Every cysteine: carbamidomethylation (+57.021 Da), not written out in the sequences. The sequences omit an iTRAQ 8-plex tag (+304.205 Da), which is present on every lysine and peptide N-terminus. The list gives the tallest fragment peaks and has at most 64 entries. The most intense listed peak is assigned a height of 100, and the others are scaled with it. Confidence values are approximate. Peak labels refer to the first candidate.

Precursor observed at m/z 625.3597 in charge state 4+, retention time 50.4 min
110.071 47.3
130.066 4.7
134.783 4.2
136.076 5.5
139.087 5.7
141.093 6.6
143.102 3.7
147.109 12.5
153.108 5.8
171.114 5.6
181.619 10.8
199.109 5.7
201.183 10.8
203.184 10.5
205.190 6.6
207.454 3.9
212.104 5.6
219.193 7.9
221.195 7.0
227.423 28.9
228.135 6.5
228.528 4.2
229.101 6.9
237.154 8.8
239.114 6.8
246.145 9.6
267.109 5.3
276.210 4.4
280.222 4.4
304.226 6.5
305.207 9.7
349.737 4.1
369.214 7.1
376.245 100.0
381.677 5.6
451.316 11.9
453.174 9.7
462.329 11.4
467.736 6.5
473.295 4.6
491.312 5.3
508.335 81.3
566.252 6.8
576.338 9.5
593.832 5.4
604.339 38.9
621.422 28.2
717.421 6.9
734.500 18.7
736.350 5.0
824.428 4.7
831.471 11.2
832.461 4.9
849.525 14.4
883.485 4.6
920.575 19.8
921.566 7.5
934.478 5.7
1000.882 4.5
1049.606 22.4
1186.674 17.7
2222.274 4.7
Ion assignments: none
Peptide: unidentified

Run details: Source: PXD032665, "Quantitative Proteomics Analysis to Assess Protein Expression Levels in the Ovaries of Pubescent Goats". Taxon: Capra hircus. Recorded for this sample: strain: Anhui white goat; material: ovary; itraq mix: prepubertal and pubertal ovaries. For digestion, trypsin was used. Instrument for these spectra: Q Exactive HF.